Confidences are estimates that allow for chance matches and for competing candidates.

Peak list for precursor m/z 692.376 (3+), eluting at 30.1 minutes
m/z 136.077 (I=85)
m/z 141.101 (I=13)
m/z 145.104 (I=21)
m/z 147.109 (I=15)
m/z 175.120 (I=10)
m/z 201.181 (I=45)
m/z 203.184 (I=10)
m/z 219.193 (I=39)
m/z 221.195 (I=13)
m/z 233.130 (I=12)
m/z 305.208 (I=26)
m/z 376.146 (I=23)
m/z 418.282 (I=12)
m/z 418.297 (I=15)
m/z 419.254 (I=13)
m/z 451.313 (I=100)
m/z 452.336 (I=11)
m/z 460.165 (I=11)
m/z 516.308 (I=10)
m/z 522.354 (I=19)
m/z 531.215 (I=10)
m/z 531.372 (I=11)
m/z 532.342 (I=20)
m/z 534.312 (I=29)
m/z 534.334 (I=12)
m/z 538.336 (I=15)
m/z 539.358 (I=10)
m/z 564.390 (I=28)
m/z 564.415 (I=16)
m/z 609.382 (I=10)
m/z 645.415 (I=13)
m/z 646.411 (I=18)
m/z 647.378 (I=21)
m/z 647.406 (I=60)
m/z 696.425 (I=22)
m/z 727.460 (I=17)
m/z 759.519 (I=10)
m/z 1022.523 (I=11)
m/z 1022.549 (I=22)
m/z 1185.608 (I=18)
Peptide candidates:
1. [+304.2054]-TQLPYDYYYLK[+304.2054] (0.99)
Modifications: an iTRAQ 8-plex tag on the N-terminus and an iTRAQ 8-plex tag on K11; Formula: C86[13C]14H147N19[15N]2O26; Monoisotopic mass: 2074.1237 Da; Bond coverage: 6 of 10; Stretches of unproven order: T1-Q2, P4-D6, Y9-L10
Labelled peaks:
451.313: y1
727.460: y3
534.312: b2
647.406: b3
1022.549: b6
1185.608: b7
516.308: b2-H2O
376.146: int(PYD)
136.077: imm Y

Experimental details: The sample originates from Arachis hypogaea. Sample details: run type: fraction series; material: shell; extract: high-pH reversed-phase peptide fraction; itraq channels: mixed treatment conditions. The peptides result from digestion with trypsin. The measurements were made on TripleTOF 5600.